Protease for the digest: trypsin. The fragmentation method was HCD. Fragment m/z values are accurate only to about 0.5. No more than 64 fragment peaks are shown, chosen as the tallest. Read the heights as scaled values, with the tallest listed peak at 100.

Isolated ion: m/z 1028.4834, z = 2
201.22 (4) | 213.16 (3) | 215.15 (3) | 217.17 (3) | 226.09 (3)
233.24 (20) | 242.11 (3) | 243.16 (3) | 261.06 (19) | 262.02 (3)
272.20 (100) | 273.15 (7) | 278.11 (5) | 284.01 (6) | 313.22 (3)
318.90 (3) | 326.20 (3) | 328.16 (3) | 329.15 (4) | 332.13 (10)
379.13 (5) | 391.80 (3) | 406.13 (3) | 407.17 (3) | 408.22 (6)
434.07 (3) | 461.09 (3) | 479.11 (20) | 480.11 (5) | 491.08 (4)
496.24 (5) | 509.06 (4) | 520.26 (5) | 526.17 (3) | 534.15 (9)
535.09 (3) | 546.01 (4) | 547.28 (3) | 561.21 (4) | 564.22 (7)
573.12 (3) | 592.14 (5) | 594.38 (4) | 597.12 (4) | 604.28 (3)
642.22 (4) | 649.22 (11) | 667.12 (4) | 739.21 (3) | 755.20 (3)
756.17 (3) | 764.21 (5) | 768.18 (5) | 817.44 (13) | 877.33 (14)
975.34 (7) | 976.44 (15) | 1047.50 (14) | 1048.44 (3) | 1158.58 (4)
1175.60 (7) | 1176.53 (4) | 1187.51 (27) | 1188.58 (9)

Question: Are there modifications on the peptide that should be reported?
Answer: No, none.

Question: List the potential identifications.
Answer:
1) GSDPYFTLQAVLDDQSSGR - 99%

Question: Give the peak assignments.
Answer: [(242.11, "b3-H2O"), (329.15, "a4"), (406.13, "y4"), (520.26, "b5"), (534.15, "y5"), (535.09, "y5 isotope"), (649.22, "y6 or b6-H2O"), (667.12, "b6"), (764.21, "y7"), (768.18, "b7"), (877.33, "y8"), (976.44, "y9"), (1047.50, "y10"), (1048.44, "y10 isotope"), (1175.60, "y11"), (1176.53, "y11 isotope")]

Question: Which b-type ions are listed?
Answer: b5, b6 and b7.

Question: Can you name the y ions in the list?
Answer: y4, y5, y7, y8, y9, y10 and y11.

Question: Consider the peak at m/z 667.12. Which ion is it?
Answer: m/z 667.12 is identified as b6, representing the first 6 residues (GSDPYF), charge 1+.

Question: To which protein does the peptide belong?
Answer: Phage-like element PBSX protein XkdM (xkdM, P54332), residues 81 to 99.